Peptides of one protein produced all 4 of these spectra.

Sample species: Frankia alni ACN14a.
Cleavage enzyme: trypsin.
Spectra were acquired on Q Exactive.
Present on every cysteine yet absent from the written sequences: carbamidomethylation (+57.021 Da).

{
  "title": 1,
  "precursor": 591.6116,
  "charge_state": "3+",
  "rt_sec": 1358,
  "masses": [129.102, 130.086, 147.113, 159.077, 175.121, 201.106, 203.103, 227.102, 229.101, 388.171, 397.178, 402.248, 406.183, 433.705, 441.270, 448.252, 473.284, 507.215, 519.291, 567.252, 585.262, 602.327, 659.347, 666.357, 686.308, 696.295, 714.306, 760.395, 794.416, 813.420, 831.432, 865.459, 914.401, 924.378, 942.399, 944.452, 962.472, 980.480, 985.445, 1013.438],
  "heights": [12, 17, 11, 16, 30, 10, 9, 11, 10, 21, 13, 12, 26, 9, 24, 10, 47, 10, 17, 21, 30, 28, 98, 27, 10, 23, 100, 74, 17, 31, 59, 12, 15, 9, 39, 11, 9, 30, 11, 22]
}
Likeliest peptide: ESRPDEPMATGEAQVR, probability 0.99
Ions assigned:
159.077	internal-TG
175.121	y1+
201.106	internal-PM-CO
227.102	internal-EP
229.101	internal-PM
397.178	b7-H2O++
402.248	y3+
406.183	b7++
473.284	y4+
567.252	b5-H2O+
585.262	b5+
602.327	y5+
659.347	y6+
686.308	a6+
696.295	b6-H2O+
714.306	b6+
760.395	y7+
813.420	y8-H2O+
831.432	y8+
914.401	a8+
942.399	b8+
962.472	y9+
985.445	a9+
1013.438	b9+

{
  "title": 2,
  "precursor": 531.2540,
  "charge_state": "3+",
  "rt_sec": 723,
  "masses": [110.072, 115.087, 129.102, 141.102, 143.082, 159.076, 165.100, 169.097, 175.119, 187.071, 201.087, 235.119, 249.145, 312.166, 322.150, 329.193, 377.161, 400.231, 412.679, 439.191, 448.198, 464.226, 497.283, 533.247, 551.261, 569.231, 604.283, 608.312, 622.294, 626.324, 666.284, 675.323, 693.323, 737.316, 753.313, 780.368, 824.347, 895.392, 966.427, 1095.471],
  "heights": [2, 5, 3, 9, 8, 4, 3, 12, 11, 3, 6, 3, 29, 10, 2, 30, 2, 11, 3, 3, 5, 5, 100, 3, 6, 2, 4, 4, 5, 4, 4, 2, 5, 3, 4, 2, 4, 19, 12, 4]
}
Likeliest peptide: AASPHSAASDAEPAPGR, probability 0.99
Ions assigned:
110.072	imm. H
115.087	a2+
141.102	internal-PA-CO
143.082	b2+
159.076	internal-AS
165.100	y3++
169.097	internal-PA
175.119	y1+
187.071	internal-DA
201.087	internal-AE
235.119	internal-PH
249.145	y5++
312.166	y3-NH3+
322.150	internal-SPH
329.193	y3+
400.231	y4+
439.191	b10-H2O++
448.198	b10++
464.226	b5+
497.283	y5+
533.247	b6-H2O+
551.261	b6+
604.283	b7-H2O+
608.312	y6-H2O+
622.294	b7+
626.324	y6+
675.323	b8-H2O+
780.368	b9+
895.392	b10+
966.427	b11+
1095.471	b12+

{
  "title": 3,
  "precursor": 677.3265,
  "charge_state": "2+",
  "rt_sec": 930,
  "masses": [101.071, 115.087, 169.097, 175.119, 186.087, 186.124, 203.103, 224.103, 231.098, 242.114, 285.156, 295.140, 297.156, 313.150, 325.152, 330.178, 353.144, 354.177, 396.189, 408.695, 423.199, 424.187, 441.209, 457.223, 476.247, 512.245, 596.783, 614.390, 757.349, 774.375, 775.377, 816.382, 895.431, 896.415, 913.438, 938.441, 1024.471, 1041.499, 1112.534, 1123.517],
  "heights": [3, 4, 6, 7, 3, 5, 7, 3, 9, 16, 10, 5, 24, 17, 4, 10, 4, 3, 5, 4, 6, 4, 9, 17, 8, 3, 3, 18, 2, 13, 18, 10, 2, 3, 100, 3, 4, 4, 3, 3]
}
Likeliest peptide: SGPAQPPQDATER, probability 0.99
Ions assigned:
101.071	imm. Q
169.097	internal-PA
175.119	y1+
203.103	internal-TE-CO
224.103	b3-H2O+
231.098	internal-TE
242.114	b3+
285.156	a4+
295.140	b4-H2O+
297.156	internal-PAQ
313.150	b4+
354.177	internal-GPAQ
408.695	y7++
423.199	b5-H2O+
424.187	b5-NH3+
441.209	b5+
457.223	y8++
476.247	y4+
512.245	y9-H2O++
596.783	y11-NH3++
816.382	y7+
895.431	y8-H2O+
896.415	y8-NH3+
913.438	y8+
1024.471	y9-NH3+
1041.499	y9+
1112.534	y10+

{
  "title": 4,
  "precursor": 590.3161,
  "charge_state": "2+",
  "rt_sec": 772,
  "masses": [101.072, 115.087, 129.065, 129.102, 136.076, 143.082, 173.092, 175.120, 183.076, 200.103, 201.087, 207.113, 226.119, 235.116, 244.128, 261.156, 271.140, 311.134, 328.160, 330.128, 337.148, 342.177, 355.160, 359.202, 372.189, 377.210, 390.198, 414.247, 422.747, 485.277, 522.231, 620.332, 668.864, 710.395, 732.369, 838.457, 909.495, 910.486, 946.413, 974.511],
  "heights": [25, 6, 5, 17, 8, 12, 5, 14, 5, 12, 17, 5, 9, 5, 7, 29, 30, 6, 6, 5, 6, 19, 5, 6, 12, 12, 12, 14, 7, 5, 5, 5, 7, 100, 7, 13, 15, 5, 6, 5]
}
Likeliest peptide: AAQAQPQAPAAR, probability 0.99
Ions assigned:
101.072	imm. Q
115.087	a2+
143.082	b2+
175.120	y1+
200.103	internal-AQ
226.119	internal-QP
271.140	b3+
328.160	internal-QAQ
342.177	b4+
414.247	y4+
710.395	y7+
838.457	y8+
909.495	y9+

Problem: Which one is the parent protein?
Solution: Uncharacterized protein (FRAAL0890, Q0RSA8).